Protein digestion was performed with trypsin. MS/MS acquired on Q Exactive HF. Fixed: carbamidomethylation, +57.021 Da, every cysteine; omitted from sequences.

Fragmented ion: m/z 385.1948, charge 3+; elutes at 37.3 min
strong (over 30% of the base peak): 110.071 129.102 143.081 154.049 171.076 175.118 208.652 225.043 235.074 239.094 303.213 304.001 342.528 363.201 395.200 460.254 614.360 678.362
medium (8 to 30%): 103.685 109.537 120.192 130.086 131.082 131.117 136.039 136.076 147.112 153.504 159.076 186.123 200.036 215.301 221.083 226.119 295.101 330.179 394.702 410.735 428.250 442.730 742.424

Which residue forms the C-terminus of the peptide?
Arginine [R].

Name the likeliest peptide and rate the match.
SM[+15.9949]IQM[+15.9949]DIKR [very high, 99%]

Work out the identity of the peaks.
b2-CH4SO+ (171.076), y1+ (175.118), y3++ (208.652), b2+ (235.074), y2+ (303.213), y6-H2O++ (394.702), y6-NH3++ (395.200), y7++ (460.254), y5-CH4SO+ (614.360), y5+ (678.362), y6-CH4SO+ (742.424)

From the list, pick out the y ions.
y1, y2, y3, y5 and y7.

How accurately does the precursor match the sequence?
Calc. m/z 385.1950, error -0.5 ppm.

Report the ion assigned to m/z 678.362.
Peak at m/z 678.362, assigned y5+: the last 5 residues (MDIKR), charge 1+.